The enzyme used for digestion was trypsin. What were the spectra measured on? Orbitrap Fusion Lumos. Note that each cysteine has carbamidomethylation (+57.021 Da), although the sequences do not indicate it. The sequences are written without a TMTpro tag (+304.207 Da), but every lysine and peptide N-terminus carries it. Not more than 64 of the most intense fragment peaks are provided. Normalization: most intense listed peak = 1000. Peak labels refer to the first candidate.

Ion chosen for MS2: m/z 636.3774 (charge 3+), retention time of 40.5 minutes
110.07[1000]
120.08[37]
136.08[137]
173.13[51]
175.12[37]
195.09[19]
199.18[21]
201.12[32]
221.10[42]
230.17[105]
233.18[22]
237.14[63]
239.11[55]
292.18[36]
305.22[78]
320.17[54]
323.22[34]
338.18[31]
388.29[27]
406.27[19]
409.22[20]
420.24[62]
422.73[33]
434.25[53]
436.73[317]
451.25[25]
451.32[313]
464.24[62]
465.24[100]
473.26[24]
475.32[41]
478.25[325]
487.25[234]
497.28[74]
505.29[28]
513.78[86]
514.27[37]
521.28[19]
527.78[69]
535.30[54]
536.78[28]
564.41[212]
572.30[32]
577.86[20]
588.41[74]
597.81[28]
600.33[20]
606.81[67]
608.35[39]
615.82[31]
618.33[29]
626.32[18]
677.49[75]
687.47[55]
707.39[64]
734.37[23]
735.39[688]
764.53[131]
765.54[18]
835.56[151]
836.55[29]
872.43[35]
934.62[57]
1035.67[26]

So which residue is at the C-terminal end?
That is lysine (K).

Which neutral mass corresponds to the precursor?
With 1.00728 as the proton mass, (m/z − 1.00728) × 3 = 1906.110 Da.

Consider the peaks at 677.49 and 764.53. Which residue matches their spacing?
The distance between the peaks is 87.04, which fits the residue mass of serine (S), 87.03.

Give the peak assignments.
451.32 y1, 564.41 y2, 677.49 y3, 764.53 y4, 835.56 y5, 934.62 y6, 1035.67 y7, 420.24 b1, 521.28 b2, 735.39 b4, 872.43 b5, 436.73 b5²⁺, 487.25 b6²⁺, 536.78 b7²⁺, 572.30 b8²⁺, 615.82 b9²⁺, 577.86 y8-H2O²⁺, 478.25 b6-H2O²⁺, 527.78 b7-H2O²⁺, 606.81 b9-H2O²⁺, 707.39 a4, 173.13 internal TV-CO, 201.12 internal TV, 221.10 internal HT-H2O, 237.14 internal VH, 239.11 internal HT, 320.17 internal VHT-H2O, 338.18 internal VHT, 110.07 immonium H, 305.22 intact tag

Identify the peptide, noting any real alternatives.
  DTDVHTVASLLK, 99%
Probably co-isolated: VALVYGQMNEPPGAR, 3+, precursor 636.01. Ions: 175.12 y1, 475.32 b2, 497.28 y5, 588.41 b3, 626.32 y6, 687.47 b4